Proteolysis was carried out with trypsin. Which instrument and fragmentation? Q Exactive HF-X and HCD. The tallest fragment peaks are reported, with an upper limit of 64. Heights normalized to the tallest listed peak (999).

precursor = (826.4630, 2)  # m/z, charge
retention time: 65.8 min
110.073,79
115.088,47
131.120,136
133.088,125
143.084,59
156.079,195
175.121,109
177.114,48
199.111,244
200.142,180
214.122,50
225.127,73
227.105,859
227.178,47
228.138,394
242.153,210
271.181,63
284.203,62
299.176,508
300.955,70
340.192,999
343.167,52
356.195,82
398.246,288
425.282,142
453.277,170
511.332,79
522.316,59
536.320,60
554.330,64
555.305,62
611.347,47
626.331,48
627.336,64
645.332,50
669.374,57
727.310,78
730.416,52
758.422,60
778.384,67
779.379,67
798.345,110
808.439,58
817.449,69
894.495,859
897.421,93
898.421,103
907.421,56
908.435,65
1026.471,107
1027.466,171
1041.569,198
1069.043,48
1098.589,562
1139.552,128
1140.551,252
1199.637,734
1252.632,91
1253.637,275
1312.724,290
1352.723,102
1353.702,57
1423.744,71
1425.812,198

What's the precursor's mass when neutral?
It comes to 1650.911 Da, via (m/z − 1.00728) × 2.

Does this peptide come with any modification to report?
No, none.

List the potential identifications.
PELLTGFPQFSFLR (0.99)

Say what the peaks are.
340.192 b3; 227.105 b2; 894.495 y7; 1199.637 y10; 1098.589 y9; 1312.724 y11; 199.111 a2; 1425.812 y12; 1041.569 y8; 453.277 b4; 425.282 a4; 175.121 y1; 817.449 parent-H2O++; 554.330 b5; 271.181 y2-NH3; 758.422 b7; 536.320 b5-H2O; 522.316 y4; 611.347 b6; 227.178 internal-LL